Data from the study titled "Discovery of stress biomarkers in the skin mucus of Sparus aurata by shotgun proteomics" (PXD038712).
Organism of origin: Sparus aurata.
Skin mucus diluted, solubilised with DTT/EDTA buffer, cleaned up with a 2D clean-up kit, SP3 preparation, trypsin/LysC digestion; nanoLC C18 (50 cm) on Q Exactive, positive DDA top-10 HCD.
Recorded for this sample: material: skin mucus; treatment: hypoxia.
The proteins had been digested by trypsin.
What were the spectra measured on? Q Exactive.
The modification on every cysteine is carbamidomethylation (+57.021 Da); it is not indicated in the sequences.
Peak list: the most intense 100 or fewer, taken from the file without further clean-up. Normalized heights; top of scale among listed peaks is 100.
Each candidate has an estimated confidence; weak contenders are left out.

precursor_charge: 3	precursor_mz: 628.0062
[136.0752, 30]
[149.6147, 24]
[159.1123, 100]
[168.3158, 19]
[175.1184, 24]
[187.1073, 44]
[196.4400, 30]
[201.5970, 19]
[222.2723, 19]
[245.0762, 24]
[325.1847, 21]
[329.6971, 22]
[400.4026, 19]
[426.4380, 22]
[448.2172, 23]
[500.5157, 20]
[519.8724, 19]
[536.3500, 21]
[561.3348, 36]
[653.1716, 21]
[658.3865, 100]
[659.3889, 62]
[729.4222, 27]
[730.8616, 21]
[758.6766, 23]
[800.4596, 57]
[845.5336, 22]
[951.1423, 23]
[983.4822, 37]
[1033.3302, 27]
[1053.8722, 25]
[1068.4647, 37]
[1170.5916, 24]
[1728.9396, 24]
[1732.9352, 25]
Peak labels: y1+ +R at 175.1184, y5+ at 561.3348, y6+ +P at 658.3865, y6++ at 329.6971, y7+ +A at 729.4222, y8+ +A at 800.4596, b10+ at 983.4822, y6+ isotope at 659.3889
Ranking:
  ALSTSHVDTAVAAPSSVLR (90%)
Modifications: none
Calculated mass: 1880.9956 Da
Mass error: +0.6 ppm
Matched intensity: 33%
Backbone bonds with an ion: 6 of 18
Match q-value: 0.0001
From protein: Polypyrimidine tract-binding protein 1 (PTBP1, A0A671UKX6)
Order not fixed by the main ion series: A1-A10, S15-L18